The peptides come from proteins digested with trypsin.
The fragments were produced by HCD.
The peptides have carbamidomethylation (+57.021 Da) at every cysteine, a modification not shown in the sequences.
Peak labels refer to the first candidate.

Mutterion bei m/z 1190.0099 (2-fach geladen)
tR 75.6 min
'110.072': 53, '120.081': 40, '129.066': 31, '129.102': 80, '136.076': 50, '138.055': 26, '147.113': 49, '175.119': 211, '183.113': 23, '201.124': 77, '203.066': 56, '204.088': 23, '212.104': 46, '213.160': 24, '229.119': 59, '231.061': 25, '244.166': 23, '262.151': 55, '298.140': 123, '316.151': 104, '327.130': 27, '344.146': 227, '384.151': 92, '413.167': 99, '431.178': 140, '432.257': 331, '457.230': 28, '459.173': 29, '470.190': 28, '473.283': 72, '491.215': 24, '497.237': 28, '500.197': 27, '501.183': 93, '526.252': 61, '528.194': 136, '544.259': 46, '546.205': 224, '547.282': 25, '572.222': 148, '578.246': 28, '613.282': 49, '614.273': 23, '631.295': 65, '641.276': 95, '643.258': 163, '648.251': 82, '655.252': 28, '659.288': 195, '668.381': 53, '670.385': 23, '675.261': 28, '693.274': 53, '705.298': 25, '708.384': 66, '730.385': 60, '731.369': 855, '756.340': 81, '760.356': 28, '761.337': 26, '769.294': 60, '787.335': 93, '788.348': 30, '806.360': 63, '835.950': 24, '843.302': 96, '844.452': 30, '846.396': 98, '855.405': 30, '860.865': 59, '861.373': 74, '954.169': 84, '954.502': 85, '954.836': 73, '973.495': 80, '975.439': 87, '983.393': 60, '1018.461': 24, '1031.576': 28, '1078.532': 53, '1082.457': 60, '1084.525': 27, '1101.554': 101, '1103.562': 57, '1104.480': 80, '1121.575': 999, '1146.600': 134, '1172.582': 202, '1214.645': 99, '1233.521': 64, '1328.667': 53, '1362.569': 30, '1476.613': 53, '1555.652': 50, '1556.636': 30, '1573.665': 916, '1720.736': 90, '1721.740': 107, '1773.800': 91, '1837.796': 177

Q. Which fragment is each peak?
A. {"immonium F": 120.08, "y(1)": 175.12, "internal-SL-H2O": 183.11, "internal-SL": 201.12, "b(2)": 203.07, "internal-PN": 212.10, "internal-LD": 229.12, "internal-DD": 231.06, "y(2)": 262.15, "b(3)-H2O": 298.14, "b(3)": 316.15, "internal-LDD": 344.15, "b(4)-H2O": 413.17, "b(4)": 431.18, "y(4)": 432.26, "internal-LDDL": 457.23, "internal-PNEE": 470.19, "internal-DDLF": 491.22, "b(5)-H2O": 528.19, "b(5)": 546.21, "y(5)": 547.28, "a(6)": 631.30, "b(6)-H2O": 641.28, "b(6)": 659.29, "y(7)": 731.37, "y(14)^2+": 787.34, "b(7)-H2O": 788.35, "b(7)": 806.36, "y(8)": 846.40, "y(15)^2+": 860.87, "y(15)^2+ 13C": 861.37, "y(9)": 975.44, "y(10)": 1104.48, "y(11)": 1233.52, "y(12)": 1362.57, "y(13)": 1476.61, "y(14)-H2O": 1555.65, "y(14)-NH3": 1556.64, "y(14)": 1573.67, "y(15)": 1720.74, "y(15) 13C": 1721.74}

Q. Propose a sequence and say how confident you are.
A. DSLDDLFPNEEEEDPSN[+0.9840]GLSR (prob. 99%)

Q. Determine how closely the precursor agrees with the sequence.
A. The deviation from the calculated m/z of 1190.0090 is +0.8 ppm.